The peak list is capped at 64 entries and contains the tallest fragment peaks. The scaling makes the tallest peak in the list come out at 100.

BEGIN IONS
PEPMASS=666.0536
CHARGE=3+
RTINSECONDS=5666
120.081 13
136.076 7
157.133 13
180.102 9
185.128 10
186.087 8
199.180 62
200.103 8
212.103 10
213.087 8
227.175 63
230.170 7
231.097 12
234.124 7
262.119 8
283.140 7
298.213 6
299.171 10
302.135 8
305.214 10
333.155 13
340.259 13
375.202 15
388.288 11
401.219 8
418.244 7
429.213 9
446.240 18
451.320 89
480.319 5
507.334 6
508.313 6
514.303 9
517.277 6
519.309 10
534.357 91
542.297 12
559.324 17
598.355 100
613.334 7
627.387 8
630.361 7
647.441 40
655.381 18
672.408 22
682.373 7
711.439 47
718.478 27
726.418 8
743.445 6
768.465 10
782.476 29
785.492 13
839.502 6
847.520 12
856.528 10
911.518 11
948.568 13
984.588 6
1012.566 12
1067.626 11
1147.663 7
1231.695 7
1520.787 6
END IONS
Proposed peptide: ILLANFLAQTEALM(+15.99)K(+304.21)
Match confidence: 0.99
Modifications: oxidation on M14 and a TMTpro tag on K15
Mass error: -0.5 ppm
Explained intensity: 83%
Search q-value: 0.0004
Protein: Glucose-6-phosphate isomerase (Gpi, Q6P6V0)
Residues: 424-438
Species: Rattus norvegicus
Neutral mass: 1995.139 Da
Peak assignments: 598.355 -> y2+, 534.357 -> y2-CH4SO+, 451.320 -> y1+, 227.175 -> b2+, 199.180 -> a2+, 711.439 -> y3+, 647.441 -> y3-CH4SO+, 782.476 -> y4+, 718.478 -> y4-CH4SO+, 672.408 -> b6+, 446.240 -> internal-LANF, 655.381 -> b6-NH3+, 375.202 -> internal-NFL, 340.259 -> b3+, 785.492 -> b7+, 333.155 -> internal-ANF, 157.133 -> internal-LA-CO, 948.568 -> y6-CH4SO+, 120.081 -> imm(F), 231.097 -> internal-TE, 1012.566 -> y6+, 847.520 -> y5-CH4SO+, 911.518 -> y5+, 1067.626 -> b10-H2O+, 299.171 -> internal-LAN, 185.128 -> internal-LA, 856.528 -> b8+, 305.214 -> intact tag, 768.465 -> b7-NH3+, 262.119 -> internal-NF, 200.103 -> internal-AQ, 302.135 -> internal-TEA, 213.087 -> internal-TE-H2O, 186.087 -> internal-AN, 1147.663 -> y8-CH4SO+, 234.124 -> internal-NF-CO, 507.334 -> b5-H2O+, 298.213 -> internal-LLA, 839.502 -> b8-NH3+, 508.313 -> b5-NH3+, 984.588 -> b9+

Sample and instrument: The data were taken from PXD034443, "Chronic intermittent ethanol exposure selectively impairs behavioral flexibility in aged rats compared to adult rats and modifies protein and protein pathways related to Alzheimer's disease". The sample material stems from Rattus norvegicus. Sample conditions: material: hippocampus; time: young adult (8 weeks old at start); tmt mix: ethanol gavage and water gavage rats; fraction: 18. Cleavage enzyme: trypsin. The spectra were recorded on Q Exactive HF.